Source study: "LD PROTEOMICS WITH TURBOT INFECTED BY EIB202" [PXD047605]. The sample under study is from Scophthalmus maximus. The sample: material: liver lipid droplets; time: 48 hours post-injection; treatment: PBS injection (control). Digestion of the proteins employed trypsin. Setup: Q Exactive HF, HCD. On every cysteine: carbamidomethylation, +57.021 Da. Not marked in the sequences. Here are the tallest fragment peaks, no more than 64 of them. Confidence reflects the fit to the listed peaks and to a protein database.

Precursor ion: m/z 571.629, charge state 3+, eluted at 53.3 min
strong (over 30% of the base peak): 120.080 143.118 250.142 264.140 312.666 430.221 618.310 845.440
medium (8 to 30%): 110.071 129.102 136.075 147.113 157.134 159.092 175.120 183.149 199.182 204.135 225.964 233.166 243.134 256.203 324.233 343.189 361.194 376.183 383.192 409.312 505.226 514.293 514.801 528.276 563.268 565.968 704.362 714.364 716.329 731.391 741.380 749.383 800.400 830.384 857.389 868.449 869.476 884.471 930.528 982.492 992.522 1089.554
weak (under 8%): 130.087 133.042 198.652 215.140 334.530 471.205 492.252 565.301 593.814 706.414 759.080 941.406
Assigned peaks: 147.113 -> y1; 376.183 -> y3; 505.226 -> y4; 618.310 -> y5; 731.391 -> y6; 845.440 -> y7; 1089.554 -> y9; 593.814 -> y10²⁺; 343.189 -> b2; 430.221 -> b3; 264.140 -> b4²⁺; 312.666 -> b5²⁺; 361.194 -> b6²⁺; 868.449 -> b7; 982.492 -> b8; 129.102 -> y1-H2O; 130.087 -> y1-NH3; 714.364 -> y6-NH3; 215.140 -> internal LE-CO; 243.134 -> internal LE; 120.080 -> Imm-F; 159.092 -> Imm-W
Top hit: RWSPPPFNILENDK
Conf.: 99%
Modified residues: none
Molecular formula: C79H117N21O22
Calculated monoisotopic mass: 1711.8682 Da
Explained intensity: 48%
Cleavages seen: 11 of 13
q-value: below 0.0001
Neutral mass: 1711.865 Da